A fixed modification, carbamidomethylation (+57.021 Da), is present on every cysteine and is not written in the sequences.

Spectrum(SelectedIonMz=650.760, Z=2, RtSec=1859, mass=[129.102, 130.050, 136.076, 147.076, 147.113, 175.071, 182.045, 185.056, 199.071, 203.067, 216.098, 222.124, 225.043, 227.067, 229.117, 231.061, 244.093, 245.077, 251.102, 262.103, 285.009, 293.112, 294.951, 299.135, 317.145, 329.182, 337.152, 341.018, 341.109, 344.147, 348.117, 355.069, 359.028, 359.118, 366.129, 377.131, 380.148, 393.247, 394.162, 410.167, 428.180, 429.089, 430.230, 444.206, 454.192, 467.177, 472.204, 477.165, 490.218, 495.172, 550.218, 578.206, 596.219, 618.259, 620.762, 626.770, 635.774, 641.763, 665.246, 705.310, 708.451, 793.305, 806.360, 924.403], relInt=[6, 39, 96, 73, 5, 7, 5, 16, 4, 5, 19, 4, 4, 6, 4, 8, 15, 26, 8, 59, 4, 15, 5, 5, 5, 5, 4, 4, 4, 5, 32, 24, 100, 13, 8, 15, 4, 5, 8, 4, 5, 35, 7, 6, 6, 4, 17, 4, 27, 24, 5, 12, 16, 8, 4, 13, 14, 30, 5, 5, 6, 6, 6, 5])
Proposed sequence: DSYETSQLDDQ [secure, 99%]
Mods: none | Chemical formula: C52H77N13O26 | Monoisotopic mass: 1299.5103 Da | Intensity explained: 70% | From protein: Osteopontin (SPP1, P10451) | Position in protein: 223-233 | Species: Homo sapiens | Observed mass: 1299.505 Da
Fragment matches:
147.076,y1
262.103,y2
377.131,y3
490.218,y4
705.310,y6
806.360,y7
203.067,b2
366.129,b3
495.172,b4
596.219,b5
924.403,b8
130.050,y1-17
244.093,y2-18
245.077,y2-17
359.118,y3-18
472.204,y4-18
185.056,b2-18
348.117,b3-18
477.165,b4-18
578.206,b5-18
665.246,b6-18
793.305,b7-18
175.071,a2
467.177,a4
641.763,prec-18^2
216.098,SQ internal
229.117,LD internal
231.061,DD internal
251.102,SY internal
293.112,YE internal
299.135,TSQ-18 internal
317.145,TSQ internal
329.182,SQL internal
344.147,LDD internal
380.148,SYE internal
394.162,YET internal
430.230,TSQL internal
136.076,immonium Y

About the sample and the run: Sample: Homo sapiens. Precursors were fragmented using HCD.